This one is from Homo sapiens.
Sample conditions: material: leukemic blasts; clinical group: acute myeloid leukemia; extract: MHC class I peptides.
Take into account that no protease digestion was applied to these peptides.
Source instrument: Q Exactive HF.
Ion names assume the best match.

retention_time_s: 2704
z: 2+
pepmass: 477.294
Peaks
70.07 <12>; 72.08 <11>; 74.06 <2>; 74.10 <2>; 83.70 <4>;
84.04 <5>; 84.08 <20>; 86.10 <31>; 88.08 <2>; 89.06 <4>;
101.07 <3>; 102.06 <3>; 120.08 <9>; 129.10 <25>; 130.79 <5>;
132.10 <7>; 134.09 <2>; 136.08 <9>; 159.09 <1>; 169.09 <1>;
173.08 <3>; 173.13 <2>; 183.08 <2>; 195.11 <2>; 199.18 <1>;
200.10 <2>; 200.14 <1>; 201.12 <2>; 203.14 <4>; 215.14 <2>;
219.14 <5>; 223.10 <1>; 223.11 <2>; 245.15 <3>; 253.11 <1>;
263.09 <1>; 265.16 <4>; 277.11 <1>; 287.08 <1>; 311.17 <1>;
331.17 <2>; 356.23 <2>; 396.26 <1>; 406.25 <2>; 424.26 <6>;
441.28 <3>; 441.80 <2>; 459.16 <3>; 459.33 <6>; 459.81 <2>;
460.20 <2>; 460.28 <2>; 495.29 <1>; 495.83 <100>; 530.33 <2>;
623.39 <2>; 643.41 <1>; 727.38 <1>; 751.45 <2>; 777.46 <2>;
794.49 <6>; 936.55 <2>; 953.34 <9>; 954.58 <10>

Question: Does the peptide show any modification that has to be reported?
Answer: Yes. The peptide carries the following: cyclisation to pyroglutamate on the N-terminus.

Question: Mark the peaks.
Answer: y1+ +L (132.10); y2+ +A (203.14); y5+ +KAQ (530.33); y6+ +L (643.41); b2+ +[-17.0265]-QA (183.08); b3+ +K (311.17); b4+ +L (424.26); b6+ +KA (623.39); b7+ +Q (751.45); b4-H2O+ (406.25); a1+ (84.04); a4+ (396.26); immonium K-NH3 (84.08); immonium L/I (86.10); immonium Q (101.07)

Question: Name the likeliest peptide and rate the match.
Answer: [-17.0265]-QAKLKAQAL - secure, 98%

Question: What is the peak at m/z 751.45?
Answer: Ion: b7+. m/z: 751.45. Corresponds to the first 7 residues (QAKLKAQ), charge 1+.